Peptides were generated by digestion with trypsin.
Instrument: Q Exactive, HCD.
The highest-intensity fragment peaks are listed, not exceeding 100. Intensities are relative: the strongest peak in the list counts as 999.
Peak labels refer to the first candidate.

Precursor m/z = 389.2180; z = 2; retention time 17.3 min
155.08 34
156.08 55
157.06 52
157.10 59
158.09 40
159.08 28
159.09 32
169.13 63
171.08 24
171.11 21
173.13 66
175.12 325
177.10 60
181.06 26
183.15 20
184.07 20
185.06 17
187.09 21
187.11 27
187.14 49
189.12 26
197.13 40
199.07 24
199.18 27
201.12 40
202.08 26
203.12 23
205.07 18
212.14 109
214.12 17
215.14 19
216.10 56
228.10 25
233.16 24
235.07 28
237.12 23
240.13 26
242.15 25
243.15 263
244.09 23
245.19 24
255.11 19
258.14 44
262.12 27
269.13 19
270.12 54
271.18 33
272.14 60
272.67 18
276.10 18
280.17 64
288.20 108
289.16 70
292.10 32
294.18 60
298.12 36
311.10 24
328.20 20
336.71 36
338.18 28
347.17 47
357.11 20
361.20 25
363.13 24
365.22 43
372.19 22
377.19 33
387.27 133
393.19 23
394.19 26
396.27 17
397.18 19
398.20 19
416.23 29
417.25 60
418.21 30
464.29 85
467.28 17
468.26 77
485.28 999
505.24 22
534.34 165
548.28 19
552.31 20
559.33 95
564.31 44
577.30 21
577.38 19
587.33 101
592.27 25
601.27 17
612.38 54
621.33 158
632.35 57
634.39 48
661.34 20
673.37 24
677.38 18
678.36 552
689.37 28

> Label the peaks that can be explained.
y1	175.12
y3	417.25
y4	564.31
y5	621.33
y6	678.36
b2	157.10
b3	214.12
y1-NH3	158.09
int GGF	262.12

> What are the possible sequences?
VGGFLQ[Deamidated]R, probability 95%

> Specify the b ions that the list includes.
b2 and b3.

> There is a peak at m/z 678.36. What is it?
The peak at m/z 678.36 is assigned to y6, which represents the last 6 residues (GGFLQR), charge 1+.

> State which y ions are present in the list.
y1, y3, y4, y5 and y6.